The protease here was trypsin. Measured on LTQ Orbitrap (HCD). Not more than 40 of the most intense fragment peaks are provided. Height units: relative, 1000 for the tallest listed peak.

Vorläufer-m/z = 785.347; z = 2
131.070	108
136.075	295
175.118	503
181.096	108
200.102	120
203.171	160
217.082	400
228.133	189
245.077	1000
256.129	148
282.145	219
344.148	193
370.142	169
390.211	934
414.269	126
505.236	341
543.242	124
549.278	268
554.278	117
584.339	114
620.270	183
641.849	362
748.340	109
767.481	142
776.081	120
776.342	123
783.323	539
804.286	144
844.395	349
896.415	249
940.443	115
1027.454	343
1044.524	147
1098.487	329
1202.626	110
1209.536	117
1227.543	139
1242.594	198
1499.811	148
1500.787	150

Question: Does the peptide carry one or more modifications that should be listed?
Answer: Nope.

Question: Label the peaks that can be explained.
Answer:
175.118  y1
390.211  y4
505.236  y5
620.270  y6
783.323  y7
896.415  y8
1027.454  y9
1098.487  y10
245.077  b2
344.148  b3
543.242  b5
1209.536  y11-NH3
217.082  a2
776.342  precursor-H2O++
200.102  int QA
228.133  int VQ
136.075  immonium Y

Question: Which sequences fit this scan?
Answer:
#1 DEVQAMIYDDGASR: almost certain

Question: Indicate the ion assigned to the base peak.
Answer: The ion observed at m/z 245.077 is b2. It represents the first 2 residues (DE), charge 1+.

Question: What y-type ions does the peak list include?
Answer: y1, y4, y5, y6, y7, y8, y9 and y10.